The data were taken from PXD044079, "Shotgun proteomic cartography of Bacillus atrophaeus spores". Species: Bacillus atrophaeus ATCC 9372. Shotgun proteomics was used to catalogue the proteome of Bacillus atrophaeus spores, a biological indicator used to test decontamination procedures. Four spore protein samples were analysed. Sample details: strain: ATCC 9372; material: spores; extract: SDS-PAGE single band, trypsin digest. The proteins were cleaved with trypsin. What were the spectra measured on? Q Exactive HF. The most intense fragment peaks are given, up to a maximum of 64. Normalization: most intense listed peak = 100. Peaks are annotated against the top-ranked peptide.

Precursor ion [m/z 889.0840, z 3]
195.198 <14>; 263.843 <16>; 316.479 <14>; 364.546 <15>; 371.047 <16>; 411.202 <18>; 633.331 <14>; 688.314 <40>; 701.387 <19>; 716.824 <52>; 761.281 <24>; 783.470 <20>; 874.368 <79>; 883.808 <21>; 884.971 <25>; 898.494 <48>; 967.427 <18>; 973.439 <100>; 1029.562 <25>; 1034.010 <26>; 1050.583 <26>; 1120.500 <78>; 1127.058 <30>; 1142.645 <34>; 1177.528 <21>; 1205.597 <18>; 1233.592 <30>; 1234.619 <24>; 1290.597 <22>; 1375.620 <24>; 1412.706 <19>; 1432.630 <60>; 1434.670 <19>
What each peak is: y(10) at 1177.53, y(12) at 1375.62, y(12) 2+ at 688.31, y(13) at 1432.63, y(13) 2+ at 716.82, b(6) at 761.28, b(7) at 874.37, b(8) at 973.44, b(9) at 1120.50, b(10) at 1233.59, b(11) at 1290.60
Top hit: RC[Carbamidomethyl]EEEGIVFIGPTSEHLNMFGDK (confidence 90%)
Mods: carbamidomethylation on C2 | Cleavages seen: 7 of 22 | From protein: Pyruvate carboxylase (BATR1942_05205, A0ABM5LVT0) | Residues: 100-122 | Species: Bacillus atrophaeus